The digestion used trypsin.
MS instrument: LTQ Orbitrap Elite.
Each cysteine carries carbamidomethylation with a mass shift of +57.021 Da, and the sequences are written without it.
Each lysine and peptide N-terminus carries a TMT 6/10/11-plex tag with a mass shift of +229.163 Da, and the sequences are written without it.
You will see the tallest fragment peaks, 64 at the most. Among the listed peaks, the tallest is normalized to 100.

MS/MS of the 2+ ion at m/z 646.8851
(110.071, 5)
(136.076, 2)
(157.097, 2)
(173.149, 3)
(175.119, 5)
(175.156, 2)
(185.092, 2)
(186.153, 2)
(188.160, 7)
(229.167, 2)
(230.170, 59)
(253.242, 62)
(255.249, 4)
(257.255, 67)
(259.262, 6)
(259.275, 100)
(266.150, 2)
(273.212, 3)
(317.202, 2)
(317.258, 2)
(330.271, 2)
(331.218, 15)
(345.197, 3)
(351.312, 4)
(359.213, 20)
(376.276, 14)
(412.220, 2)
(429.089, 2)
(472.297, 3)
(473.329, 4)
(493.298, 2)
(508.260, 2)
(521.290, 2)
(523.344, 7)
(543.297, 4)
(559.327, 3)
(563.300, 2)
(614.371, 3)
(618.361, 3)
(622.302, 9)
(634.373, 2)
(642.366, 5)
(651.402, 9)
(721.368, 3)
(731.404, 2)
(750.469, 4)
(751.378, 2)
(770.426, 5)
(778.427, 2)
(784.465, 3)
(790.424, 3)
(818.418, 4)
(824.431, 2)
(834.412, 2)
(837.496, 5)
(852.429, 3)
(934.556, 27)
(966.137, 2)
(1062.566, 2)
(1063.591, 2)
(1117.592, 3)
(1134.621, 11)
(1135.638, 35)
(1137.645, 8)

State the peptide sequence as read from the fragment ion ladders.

The precursor ion at m/z 646.8851 carries charge 2+, so its neutral mass is 1291.756 Da.

y fragments, read from the C-terminus, starting with one water and one proton (19.018):
y1 376.276: +357.258 = K(+229.16)
y2 523.344: +147.068 = F
y3 651.402: +128.058 = Q
y4 750.469: +99.067 = V
y5 837.496: +87.027 = S
y6 934.556: +97.060 = P
Taking the last y ion from MH+ leaves 358.21 = E with the terminal +229.16

The b ions, taken from the N-terminus, build up from a proton (1.007):
b1 359.213: +358.206 = E with the terminal +229.16
b3 543.297: +184.084 = a mass that would fit P + S
b4 642.366: +99.069 = V
b5 770.426: +128.060 = Q
Remainder from the last b ion to MH+ minus water: 504.33 = a mass that would fit F + K(+229.16)

The matched peptide is EPSVQFK, calculated mass 1291.754 Da.

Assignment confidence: 99%
Peak labels: 230.170 whole tag | 934.556 y(6)+ | 359.213 b(1)+ | 331.218 a(1)+ | 376.276 y(1)+ | 651.402 y(3)+ | 523.344 y(2)+ | 770.426 b(5)+ | 642.366 b(4)+ | 837.496 y(5)+ | 750.469 y(4)+ | 543.297 b(3)+ | 614.371 a(4)+ | 634.373 y(3)-NH3+